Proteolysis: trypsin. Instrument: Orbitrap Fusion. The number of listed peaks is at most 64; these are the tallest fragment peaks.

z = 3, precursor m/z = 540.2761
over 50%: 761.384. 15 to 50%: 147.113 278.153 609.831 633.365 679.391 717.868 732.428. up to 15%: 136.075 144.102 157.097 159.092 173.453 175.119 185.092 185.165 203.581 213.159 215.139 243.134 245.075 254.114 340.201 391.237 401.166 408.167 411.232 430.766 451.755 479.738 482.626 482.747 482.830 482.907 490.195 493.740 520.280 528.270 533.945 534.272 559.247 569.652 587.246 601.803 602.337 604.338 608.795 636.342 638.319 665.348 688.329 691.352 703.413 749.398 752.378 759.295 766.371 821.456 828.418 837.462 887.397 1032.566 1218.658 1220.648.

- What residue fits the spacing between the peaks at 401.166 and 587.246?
  The gap amounts to 186.080; the matching residue is tryptophan (W) at residue mass 186.079.

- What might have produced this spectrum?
  PSSEWGDKVLELMK (prob. 99%)

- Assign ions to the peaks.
  147.113,y_1 +K
278.153,y_2 +M
391.237,y_3 +L
520.280,y_4 +E
633.365,y_5 +L
732.428,y_6 +V
430.766,y_7(2+) +K
1032.566,y_9 +GD
1218.658,y_10 +W
609.831,y_10(2+)
717.868,y_12(2+) +SE
761.384,y_13(2+) +S
185.092,b_2 +PS
401.166,b_4 +SE
587.246,b_5 +W
759.295,b_7 +GD
887.397,b_8 +K
665.348,y_11-18(2+)
752.378,y_13-18(2+)
254.114,b_3-18
157.097,a_2
559.247,a_5
534.272,precursor-18(3+)
185.165,int VL-28
213.159,int VL
215.139,int LE-28
243.134,int LE
490.195,int SSEW
159.092,immonium W

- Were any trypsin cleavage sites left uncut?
  No cut occurred after K8, so the count is 1.

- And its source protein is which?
  Elongation factor Tu (tuf, A0A3E2VS70, Enterocloster citroniae), residues 183 to 196.